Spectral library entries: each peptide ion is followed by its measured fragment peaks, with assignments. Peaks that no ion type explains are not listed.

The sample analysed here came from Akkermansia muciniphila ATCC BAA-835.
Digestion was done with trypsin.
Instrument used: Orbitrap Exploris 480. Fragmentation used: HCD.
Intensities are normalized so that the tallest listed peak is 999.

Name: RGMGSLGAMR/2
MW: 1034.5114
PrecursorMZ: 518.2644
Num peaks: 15
104.053 112 imm(M)
112.087 132 imm(R-NH3)
157.109 75 y1-H2O
158.092 89 y1-NH3
175.119 567 y1
289.132 79 y2-NH3
509.259 166 p-H2O^2
509.750 999 p-NH3^2
659.331 116 b7
691.359 105 y7
702.370 127 a8
730.369 251 b8
833.412 187 a9
861.407 247 b9
879.417 317 y9
Reliability: high, 99%

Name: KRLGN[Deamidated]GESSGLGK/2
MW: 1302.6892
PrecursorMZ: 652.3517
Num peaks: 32
129.102 500 y1-H2O
130.086 121 y1-NH3
147.113 283 y1
186.123 146 y2-H2O
204.134 729 y2
268.176 66 b2-NH3
285.204 78 b2
317.218 133 y3
374.239 170 y4
455.307 61 b4
461.272 100 y5
485.240 80 b10-H2O^2
494.245 188 b10^2
548.304 171 y6
550.789 205 b11^2
553.305 45 b5-NH3
570.337 999 b5
579.297 182 b12^2
588.303 303 y12^2
643.345 883 p-H2O^2
734.367 831 y8
756.397 174 b7
843.427 66 b8
849.394 67 y9
912.454 73 b9-H2O
930.467 84 b9
987.485 366 b10
1019.499 132 y11
1072.572 287 a11
1100.568 594 b11
1157.589 307 b12
1175.596 170 y12
Reliability: high, 99%